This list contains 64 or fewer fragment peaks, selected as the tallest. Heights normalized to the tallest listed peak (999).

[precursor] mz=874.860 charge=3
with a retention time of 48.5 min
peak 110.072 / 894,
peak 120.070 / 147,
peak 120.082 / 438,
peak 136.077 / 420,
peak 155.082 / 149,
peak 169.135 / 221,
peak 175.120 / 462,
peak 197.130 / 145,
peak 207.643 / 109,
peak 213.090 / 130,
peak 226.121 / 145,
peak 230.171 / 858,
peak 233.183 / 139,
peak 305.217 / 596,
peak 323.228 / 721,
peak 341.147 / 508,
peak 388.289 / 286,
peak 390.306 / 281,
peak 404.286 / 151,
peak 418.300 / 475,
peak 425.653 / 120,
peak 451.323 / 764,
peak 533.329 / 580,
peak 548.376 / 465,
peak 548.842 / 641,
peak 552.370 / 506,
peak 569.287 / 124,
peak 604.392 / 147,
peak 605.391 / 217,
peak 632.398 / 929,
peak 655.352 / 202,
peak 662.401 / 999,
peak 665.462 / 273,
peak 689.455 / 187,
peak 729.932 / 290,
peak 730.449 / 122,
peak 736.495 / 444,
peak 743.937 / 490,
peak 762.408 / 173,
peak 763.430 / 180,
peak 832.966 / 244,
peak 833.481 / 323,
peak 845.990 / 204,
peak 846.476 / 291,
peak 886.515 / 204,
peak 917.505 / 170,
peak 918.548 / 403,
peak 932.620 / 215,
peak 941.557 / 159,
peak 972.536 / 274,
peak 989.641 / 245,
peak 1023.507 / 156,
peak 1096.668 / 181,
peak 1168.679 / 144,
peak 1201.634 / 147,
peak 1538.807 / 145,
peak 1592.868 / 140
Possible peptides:
1. [TMTpro]-K[TMTpro]VMEINYFGPVALTK[TMTpro]	98%
Modified residues: a TMTpro tag on the N-terminus, a TMTpro tag on K1 and a TMTpro tag on K15
Chemical formula: C104[13C]21H203N21[15N]6O30S
Calculated mass: 2621.5437 Da
Matched intensity: 35%
Backbone bonds with an ion: 10 of 14
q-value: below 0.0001
Protein match: Dehydrogenase/reductase SDR family member 7B (Dhrs7b, Q99J47)
Position in protein: 159-173
Protein's organism: Mus musculus
Measured neutral mass: 2621.558 Da
Order taken from the database: K1-E4, P10-V11
Peak annotations:
662.401  b6++
451.323  y1
548.842  b4++
305.217  whole tag
552.370  y2
743.937  b7++
736.495  y4
120.082  Imm-F
136.077  Imm-Y
665.462  y3
989.641  y7
605.391  b5++
932.620  y6
845.990  b9++
1096.668  b4

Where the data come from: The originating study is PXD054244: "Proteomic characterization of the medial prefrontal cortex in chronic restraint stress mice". organism=Mus musculus. The protease used was trypsin. Instrument used: Orbitrap Fusion Lumos.